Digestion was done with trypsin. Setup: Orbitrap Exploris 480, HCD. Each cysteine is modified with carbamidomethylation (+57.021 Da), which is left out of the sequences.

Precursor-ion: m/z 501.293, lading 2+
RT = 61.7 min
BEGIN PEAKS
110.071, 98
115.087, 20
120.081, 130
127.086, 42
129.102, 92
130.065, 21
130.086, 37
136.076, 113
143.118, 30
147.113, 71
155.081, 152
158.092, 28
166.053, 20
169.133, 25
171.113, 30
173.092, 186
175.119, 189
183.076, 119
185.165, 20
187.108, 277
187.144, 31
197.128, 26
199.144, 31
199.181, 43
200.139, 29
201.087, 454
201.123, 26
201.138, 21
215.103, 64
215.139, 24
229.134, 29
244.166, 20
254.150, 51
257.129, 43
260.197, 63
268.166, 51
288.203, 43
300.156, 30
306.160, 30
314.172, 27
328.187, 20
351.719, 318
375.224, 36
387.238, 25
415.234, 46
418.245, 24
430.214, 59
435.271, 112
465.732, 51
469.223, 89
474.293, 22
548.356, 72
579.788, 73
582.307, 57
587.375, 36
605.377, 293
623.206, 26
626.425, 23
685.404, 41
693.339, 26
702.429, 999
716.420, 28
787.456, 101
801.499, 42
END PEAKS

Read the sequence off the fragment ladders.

Precursor m/z 501.293, charge 2+, neutral mass 1000.571 Da.

y ions read from the C-terminal end; the starting point is water plus a proton (19.018):
y1 175.119: +156.101 = R
y2 288.203: +113.084 = L/I
y3 435.271: +147.068 = F
y4 548.356: +113.085 = L/I
y5 605.377: +57.021 = G
y6 702.429: +97.052 = P
y7 801.499: +99.070 = V
Last y -> MH+ (whole peptide): 200.08 = a gap that fits A + E (order open)

b ions: N-terminus first, starting mass one proton (1.007):
b2 201.087: +200.080 = a gap that fits A + E (order open)
b3 300.156: +99.069 = V

That gives (200.080 Da)VPGLFLR; these steps do not settle the rest. Any L could be I.

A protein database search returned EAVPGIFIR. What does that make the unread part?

EA accounts for the 200.080 gap (calc. 200.080).
Total: 1000.571 Da calculated, 1000.571 Da from the precursor.

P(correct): 0.99
Marked peaks: {"120.081": "imm F", "127.086": "int PG-CO", "143.118": "int AV-CO", "155.081": "int PG", "158.092": "y1-NH3", "169.133": "int VP-CO", "171.113": "int AV", "173.092": "a2", "175.119": "y1", "183.076": "b2-H2O", "197.128": "int VP", "201.087": "b2", "254.150": "int VPG", "268.166": "int AVP", "288.203": "y2", "300.156": "b3", "351.719": "y6^2+", "415.234": "int PGIF", "418.245": "y3-NH3", "435.271": "y3", "548.356": "y4", "605.377": "y5", "685.404": "y6-NH3", "702.429": "y6", "801.499": "y7"}
Likely also present: DVAELVDLK [z=2] - y1 147.113, b2 215.103, y2 260.197, y3 375.224, y4 474.293, y5 587.375, y6 716.420, y7 787.456